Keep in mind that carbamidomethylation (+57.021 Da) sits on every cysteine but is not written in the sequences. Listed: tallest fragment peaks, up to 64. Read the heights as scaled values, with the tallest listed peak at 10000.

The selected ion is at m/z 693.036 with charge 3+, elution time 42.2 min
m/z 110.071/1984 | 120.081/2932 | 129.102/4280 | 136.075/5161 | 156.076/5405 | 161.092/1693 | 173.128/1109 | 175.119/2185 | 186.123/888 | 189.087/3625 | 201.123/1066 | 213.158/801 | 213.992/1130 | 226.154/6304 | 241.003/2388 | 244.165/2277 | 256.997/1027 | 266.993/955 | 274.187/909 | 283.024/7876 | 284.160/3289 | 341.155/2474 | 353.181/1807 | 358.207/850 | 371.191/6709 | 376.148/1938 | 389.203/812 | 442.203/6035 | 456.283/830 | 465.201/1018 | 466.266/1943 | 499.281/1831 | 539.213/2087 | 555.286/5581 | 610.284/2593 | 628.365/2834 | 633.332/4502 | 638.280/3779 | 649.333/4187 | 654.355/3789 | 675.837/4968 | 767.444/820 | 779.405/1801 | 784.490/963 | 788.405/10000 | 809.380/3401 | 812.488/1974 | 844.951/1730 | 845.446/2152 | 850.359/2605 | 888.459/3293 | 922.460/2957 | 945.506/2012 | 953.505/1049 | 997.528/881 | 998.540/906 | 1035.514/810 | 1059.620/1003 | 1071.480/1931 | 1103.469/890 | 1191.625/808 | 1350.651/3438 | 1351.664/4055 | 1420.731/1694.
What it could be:
  TSISIPKPGQDGEIVITGQH [0.99]
Calculated mass: 2076.0851 Da | Explained intensity: 50% | From protein: Activating signal cointegrator 1 complex subunit 1 (ASCC1, Q8N9N2) | Residues: 118-137 | Organism: Homo sapiens | Measured neutral mass: 2076.086 Da | Order not fixed by the main ion series: T1-S2, P6-K7, P8-D11, G12-E13, G18-Q19
Ion assignments: 110.071 immonium H | 156.076 y1 | 161.092 a2 | 173.128 int(SI-CO) | 189.087 b2 | 201.123 int(SI) | 213.158 int(IV) | 226.154 int(PK) | 284.160 b3-H2O | 341.155 y3 | 371.191 b4-H2O | 389.203 b4 | 442.203 y4 | 555.286 y5 | 654.355 y6 | 675.837 y13++ | 767.444 y7 | 779.405 y15-H2O++ | 788.405 y15++ | 844.951 y16++ | 845.446 y16++ iso1 | 888.459 y17++ | 953.505 y9 | 1350.651 y13 | 1351.664 y13 iso1

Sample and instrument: The sample comes from Homo sapiens. Fragmentation technique: HCD.